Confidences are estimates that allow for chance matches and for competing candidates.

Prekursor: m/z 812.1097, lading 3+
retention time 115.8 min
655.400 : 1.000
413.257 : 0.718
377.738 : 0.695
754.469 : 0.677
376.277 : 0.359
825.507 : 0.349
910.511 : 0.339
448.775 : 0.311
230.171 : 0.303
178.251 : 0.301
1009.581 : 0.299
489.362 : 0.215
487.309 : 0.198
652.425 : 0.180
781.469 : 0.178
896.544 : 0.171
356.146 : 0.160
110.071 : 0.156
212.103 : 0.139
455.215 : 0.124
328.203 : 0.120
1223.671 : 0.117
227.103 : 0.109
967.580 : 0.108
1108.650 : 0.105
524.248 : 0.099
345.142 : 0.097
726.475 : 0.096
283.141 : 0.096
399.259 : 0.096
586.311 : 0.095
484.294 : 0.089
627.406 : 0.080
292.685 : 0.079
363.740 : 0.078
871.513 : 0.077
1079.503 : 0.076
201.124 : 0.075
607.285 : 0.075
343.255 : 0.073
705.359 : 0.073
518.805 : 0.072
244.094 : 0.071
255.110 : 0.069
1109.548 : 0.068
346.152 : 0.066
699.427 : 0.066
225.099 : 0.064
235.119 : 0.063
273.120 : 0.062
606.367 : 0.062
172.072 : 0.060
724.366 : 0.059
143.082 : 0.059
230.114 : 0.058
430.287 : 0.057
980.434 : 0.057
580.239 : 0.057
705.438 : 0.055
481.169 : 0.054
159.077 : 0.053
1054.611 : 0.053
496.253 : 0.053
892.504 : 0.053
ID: [+229.1629]-LSGPAVAAASAVTGEISHPEEVL
Confidence: secure
Runners-up: none
Modifications: a TMT 6/10/11-plex tag on the N-terminus; Precursor mass error: +4.9 ppm; Intensity explained: 40%; Bond coverage: 11 of 22; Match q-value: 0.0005; From protein: 3-isopropylmalate dehydratase large subunit (leuC, Q24XT4); Position in protein: 399-421; Protein's organism: Desulfitobacterium hafniense; Observed mass: 2433.307 Da; Termini: one end was not made by the enzyme; Residues whose order the peaks leave open: P4-A5, A11-T13, G14-H18, P19-L23
What each peak is: [(110.071, "H immonium"), (212.103, "internal AAS-H2O"), (230.114, "internal AAS"), (230.171, "intact tag"), (343.255, "b1"), (356.146, "internal PEE"), (430.287, "b2"), (455.215, "internal PEEV"), (487.309, "b3"), (586.311, "y5"), (627.406, "a5"), (655.400, "b5"), (705.359, "y6-H2O"), (726.475, "a6"), (754.469, "b6"), (825.507, "b7"), (896.544, "b8"), (967.580, "b9"), (1054.611, "b10"), (1109.548, "y10")]

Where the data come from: The sample derives from Desulfitobacterium hafniense DCB-2. The sample: strain: DCB-2; material: cells; extract: OFF-Gel peptide fraction; fraction: 01. Protein digestion was performed with trypsin. For these measurements the instrument was Orbitrap Fusion Lumos and fragmentation was done by HCD.